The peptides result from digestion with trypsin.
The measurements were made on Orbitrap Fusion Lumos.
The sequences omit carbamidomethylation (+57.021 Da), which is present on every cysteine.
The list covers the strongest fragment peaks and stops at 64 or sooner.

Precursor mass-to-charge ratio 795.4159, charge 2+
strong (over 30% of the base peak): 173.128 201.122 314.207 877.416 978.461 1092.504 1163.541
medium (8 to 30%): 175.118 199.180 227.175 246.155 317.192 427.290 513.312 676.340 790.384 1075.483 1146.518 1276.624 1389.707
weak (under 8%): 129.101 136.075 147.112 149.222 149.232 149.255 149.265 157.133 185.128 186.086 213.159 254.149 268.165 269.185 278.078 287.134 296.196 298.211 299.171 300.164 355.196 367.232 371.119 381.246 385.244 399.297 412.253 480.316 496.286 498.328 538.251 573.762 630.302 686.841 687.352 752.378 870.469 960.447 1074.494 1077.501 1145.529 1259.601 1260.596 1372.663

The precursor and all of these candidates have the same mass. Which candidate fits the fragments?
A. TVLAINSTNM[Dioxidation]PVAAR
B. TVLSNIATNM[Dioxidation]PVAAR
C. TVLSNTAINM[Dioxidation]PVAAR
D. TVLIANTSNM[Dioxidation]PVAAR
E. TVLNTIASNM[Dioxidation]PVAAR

It's D: TVLIANTSNM[Dioxidation]PVAAR. Totals of matched b and y ions: 14 for A, 10 for B, 10 for C, 16 for D and 11 for E.

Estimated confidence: 90%
Labelled peaks:
175.118	y1
246.155	y2
317.192	y3
513.312	y5
676.340	y6
790.384	y7
877.416	y8
978.461	y9
1092.504	y10
1163.541	y11
1276.624	y12
1389.707	y13
201.122	b2
314.207	b3
427.290	b4
498.328	b5
300.164	y3-NH3
496.286	y5-NH3
960.447	y9-H2O
1074.494	y10-H2O
1075.483	y10-NH3
1145.529	y11-H2O
1146.518	y11-NH3
573.762	y11-NH3²⁺
1259.601	y12-NH3
630.302	y12-NH3²⁺
686.841	y13-NH3²⁺
296.196	b3-H2O
480.316	b5-H2O
173.128	a2
399.297	a4
157.133	int(IA-CO)
185.128	int(IA)
186.086	int(AN)
199.180	int(LI-CO)
213.159	int(VL)
227.175	int(LI)
268.165	int(PVA)
278.078	int(NM[Dioxidation])
287.134	int(ANT)
298.211	int(LIA)
299.171	int(IAN)
412.253	int(LIAN)
1260.596	y12-NH3 isotope